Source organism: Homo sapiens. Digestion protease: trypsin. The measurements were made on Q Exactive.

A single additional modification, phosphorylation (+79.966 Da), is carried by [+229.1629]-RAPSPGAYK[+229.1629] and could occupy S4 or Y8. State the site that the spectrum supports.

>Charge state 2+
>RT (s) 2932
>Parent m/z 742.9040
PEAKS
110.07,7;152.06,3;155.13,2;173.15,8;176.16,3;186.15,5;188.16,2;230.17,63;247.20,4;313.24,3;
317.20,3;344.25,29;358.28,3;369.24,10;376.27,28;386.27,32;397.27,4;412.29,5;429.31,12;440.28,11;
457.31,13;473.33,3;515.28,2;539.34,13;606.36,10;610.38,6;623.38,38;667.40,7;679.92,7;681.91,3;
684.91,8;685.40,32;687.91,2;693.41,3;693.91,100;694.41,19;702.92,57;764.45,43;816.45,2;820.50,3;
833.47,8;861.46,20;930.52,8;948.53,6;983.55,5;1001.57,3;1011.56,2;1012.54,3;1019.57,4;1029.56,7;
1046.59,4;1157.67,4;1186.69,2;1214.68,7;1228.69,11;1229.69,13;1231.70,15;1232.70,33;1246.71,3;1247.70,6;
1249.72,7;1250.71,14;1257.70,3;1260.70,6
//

When tested against y2 at 539.34, y4 at 667.40 and y5 at 764.45, the placement at S4 holds and the placement at Y8 does not. The modification is on S4: [+229.1629]-RAPS[+79.9663]PGAYK[+229.1629].

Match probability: 99%
Matched peaks: whole tag at 230.17, a1 at 358.28, y1 at 376.27, b1 at 386.27, a2 at 429.31, b2-NH3 at 440.28, b2 at 457.31, y2 at 539.34, y3 at 610.38, b4-H3PO4 at 623.38, y4 at 667.40, prec-H3PO4++ at 693.91, y5 at 764.45, y6-H3PO4 at 833.47, y7-H3PO4 at 930.52, b8-H3PO4 at 1011.56